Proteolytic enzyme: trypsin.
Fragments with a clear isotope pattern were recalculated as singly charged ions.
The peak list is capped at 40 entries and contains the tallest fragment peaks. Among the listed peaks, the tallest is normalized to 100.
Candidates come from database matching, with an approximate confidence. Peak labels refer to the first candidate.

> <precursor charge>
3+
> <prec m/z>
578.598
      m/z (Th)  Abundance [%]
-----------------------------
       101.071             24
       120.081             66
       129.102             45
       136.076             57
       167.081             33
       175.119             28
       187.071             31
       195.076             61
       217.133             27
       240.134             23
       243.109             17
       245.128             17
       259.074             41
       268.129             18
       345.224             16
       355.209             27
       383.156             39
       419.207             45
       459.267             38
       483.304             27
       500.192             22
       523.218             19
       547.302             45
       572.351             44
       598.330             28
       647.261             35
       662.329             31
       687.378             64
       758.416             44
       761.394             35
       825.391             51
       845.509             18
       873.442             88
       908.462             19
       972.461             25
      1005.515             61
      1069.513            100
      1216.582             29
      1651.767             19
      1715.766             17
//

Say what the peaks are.
a1 (101.071); imm(F) (120.081); imm(Y) (136.076); y1 (175.119); FP-CO internal (217.133); QN internal (243.109); FP internal (245.128); b2-NH3 (259.074); y3-CH4SO (355.209); y3 (419.207); y4-CH4SO (483.304); b4-H2O (500.192); PFYD internal (523.218); y4 (547.302); y5-CH4SO (598.330); b5-H2O (647.261); y5 (662.329); y6-CH4SO (761.394); y6 (825.391); y7-CH4SO (908.462); y7 (972.461); y8-CH4SO (1005.515); y8 (1069.513); y9 (1216.582)

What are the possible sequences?
QM[+15.9949]QNFPFYDKPM[+15.9949]R
Estimated probability: 99%

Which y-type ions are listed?
y1, y3, y4, y5, y6, y7, y8 and y9.

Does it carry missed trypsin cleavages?
Zero missed sites.

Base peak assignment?
m/z 1069.513 is assigned as y8, that is, the last 8 residues (PFYDKPMR), charge 1+.